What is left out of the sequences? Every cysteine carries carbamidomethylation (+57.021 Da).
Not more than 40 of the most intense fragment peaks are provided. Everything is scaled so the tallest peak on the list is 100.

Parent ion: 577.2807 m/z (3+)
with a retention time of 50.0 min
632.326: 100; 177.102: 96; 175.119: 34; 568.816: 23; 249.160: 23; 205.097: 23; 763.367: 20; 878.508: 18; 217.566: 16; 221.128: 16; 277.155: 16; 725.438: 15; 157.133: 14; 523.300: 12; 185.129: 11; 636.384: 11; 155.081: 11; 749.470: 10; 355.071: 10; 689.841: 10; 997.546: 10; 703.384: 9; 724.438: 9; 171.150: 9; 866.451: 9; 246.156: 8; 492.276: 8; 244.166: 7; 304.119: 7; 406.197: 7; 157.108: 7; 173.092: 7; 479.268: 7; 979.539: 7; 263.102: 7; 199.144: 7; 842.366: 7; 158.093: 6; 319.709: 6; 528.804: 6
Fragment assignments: {"175.119": "y(1)+", "632.326": "y(10)++", "689.841": "y(11)++", "763.367": "y(12)++", "205.097": "b(2)+", "157.108": "y(1)-H2O+", "158.093": "y(1)-NH3+", "177.102": "a(2)+", "263.102": "internal-FD"}
Best match: GFFDPNTRENLTYR
Confidence: fairly high
PTMs: none
Elemental formula: C77H112N22O24
Bonds covered: 4 of 13
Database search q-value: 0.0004
Protein match: Plectin (PLEC, A0A3Q1MRS3)
Residues: 3676-3689
Species: Bos taurus
Precursor neutral mass: 1728.820 Da
Order not shown by the fragments: G1-F2, P5-Y13
Looks chimeric with: RFSALQYLR (2+), giving b(6)+ 703.384, b(7)+ 866.451, b(8)+ 979.539, y(8)+ 997.546

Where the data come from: The sample was prepared from Bos taurus. Sample conditions: material: anterior pituitary; time: 21 weeks of age. enzyme=trypsin. Note that the data were acquired on Q Exactive HF with HCD fragmentation.